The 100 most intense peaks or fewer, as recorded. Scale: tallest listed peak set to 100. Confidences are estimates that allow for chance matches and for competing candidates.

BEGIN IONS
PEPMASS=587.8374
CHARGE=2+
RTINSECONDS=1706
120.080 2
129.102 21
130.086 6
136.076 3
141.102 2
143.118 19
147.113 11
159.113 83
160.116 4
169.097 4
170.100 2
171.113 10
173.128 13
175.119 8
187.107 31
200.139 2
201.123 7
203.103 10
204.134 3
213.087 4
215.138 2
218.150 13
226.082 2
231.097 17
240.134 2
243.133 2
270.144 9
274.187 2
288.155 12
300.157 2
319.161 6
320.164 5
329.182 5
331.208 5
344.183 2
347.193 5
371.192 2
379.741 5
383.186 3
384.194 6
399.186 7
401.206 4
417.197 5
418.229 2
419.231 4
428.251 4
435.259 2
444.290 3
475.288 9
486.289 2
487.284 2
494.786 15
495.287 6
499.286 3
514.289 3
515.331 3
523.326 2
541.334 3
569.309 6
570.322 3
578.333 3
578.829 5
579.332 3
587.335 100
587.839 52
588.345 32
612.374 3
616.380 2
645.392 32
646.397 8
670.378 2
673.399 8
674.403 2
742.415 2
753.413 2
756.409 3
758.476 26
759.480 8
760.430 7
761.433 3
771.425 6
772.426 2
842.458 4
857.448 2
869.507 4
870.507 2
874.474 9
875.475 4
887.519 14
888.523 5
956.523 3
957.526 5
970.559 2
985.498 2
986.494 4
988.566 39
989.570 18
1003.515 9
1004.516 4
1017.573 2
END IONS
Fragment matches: a2 (159.113), precursor++ (587.839), y9 (988.566), precursor++ isotope (588.345), y6 (645.392), b2 (187.107), y7 (758.476), y1-H2O (129.102), internal-LG-CO (143.118), y9 isotope (989.570), internal-TE (231.097), y9++ (494.786), y8 (887.519), y2 (218.150), b3 (288.155), y1 (147.113), internal-LG (171.113), internal-TE-CO (203.103), b3-H2O (270.144), y4 (475.288), y7 isotope (759.480), y6 isotope (646.397), b4-H2O (399.186), y2-NH3 (201.123), y1-NH3 (130.086), y9++ isotope (495.287), precursor-H2O++ (578.829), y3 (347.193), y3-H2O (329.182), b9 (957.526), y7++ (379.741), y8 isotope (888.523), b4 (417.197), b2-H2O (169.097), a2 isotope (160.116), internal-TE-H2O (213.087), internal-GLKE (428.251), y8-H2O (869.507), internal-TELG (401.206), precursor-H2O++ isotope (579.332), internal-ELG (300.157), internal-TEL (344.183), y8-H2O++ (435.259), y2-H2O (200.139), y9-H2O (970.559), internal-EL (243.133), y8-H2O isotope (870.507), internal-EL-CO (215.138)
Peptide: SVTELGLKEAK (prob. 99%)
Modified residues: none | Elemental formula: C51H91N13O18 | Calculated monoisotopic mass: 1173.6605 Da | Matched intensity: 67% | Backbone bonds with an ion: 8 of 10 | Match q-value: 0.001 | Observed mass: 1173.660 Da | Residues whose order the peaks leave open: S1-V2, G6-L7

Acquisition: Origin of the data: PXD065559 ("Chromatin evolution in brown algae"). Conditions of this sample: organism: Undaria pinnatifida; medium: Provasoli enriched seawater; extract: acid-extracted histones, in-gel trypsin digest; method: Orbitrap Astral, data-dependent acquisition. The proteins underwent trypsin digestion. The method of fragmentation was HCD.